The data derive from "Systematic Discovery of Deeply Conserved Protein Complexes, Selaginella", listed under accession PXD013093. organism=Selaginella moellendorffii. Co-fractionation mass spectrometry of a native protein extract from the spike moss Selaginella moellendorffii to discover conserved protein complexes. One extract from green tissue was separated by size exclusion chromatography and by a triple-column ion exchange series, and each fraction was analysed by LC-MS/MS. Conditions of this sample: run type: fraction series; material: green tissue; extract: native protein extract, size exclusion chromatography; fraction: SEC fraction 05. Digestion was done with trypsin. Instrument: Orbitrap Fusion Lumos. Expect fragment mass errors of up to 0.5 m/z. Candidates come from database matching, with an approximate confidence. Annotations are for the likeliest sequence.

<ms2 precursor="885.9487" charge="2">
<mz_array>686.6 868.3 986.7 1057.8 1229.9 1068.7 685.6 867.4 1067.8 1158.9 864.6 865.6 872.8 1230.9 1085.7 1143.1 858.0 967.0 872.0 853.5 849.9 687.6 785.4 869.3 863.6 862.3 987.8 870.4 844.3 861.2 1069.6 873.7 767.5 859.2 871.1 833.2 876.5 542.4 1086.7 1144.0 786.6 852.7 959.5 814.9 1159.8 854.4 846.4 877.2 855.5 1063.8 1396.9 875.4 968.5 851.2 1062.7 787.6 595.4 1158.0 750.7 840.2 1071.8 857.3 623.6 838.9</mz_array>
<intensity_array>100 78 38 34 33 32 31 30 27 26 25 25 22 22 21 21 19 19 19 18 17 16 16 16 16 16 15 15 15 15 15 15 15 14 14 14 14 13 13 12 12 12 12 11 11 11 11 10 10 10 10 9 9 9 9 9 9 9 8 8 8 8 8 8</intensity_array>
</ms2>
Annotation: y6 = 686.6, y8 = 872.8, y9 = 986.7, y10 = 1057.8, y11 = 1158.9, y12 = 1229.9, b5 = 542.4, b11 = 1085.7, b14 = 1396.9, b6-H2O = 595.4, b10-H2O = 968.5, b11-NH3 = 1068.7, b8-H2O or y7-H2O = 767.5, b8 or y7 = 785.4, precursor-H2O^2 = 877.2, y6 iso1 = 687.6, y8 iso1 = 873.7, y9 iso1 = 987.8, b11-NH3 iso1 = 1069.6, b11 iso1 = 1086.7, y11 iso1 = 1159.8, y12 iso1 = 1230.9
Assignment: TPDEVATANSVPVN[+0.9840]SLR (0.85) / TPDEVATAN[+0.9840]SVPVNSLR (0.10)
The site of the modification is ambiguous.
Modifications: deamidation on N14
Molecular formula: C74H123N21O29
Precursor mass error: +1.9 ppm
Explained intensity: 43%
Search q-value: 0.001
Observed mass: 1769.883 Da